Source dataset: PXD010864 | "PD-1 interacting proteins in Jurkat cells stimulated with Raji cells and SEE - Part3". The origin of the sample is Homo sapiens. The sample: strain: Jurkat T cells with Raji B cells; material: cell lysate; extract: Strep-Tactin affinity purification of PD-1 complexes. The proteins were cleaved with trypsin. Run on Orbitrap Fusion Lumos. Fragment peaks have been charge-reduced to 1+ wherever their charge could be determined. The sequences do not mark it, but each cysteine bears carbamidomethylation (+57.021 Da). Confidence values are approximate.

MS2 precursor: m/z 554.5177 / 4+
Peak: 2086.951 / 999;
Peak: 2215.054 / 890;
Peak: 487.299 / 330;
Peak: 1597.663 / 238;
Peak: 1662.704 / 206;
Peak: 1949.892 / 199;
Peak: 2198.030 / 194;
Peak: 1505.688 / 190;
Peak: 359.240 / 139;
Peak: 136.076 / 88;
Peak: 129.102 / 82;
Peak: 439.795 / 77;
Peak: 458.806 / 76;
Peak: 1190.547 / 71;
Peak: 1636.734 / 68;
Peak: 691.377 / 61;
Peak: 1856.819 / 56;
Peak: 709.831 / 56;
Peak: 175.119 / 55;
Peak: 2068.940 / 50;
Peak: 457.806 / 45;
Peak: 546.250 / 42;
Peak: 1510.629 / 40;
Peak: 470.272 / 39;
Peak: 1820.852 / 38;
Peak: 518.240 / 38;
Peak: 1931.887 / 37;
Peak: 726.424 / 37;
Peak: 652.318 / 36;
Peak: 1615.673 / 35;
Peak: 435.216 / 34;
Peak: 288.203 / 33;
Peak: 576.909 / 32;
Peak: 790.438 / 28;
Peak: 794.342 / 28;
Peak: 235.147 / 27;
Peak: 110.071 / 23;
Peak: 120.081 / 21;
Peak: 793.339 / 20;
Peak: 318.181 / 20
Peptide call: unidentified
Precursor neutral mass: 2214.042 Da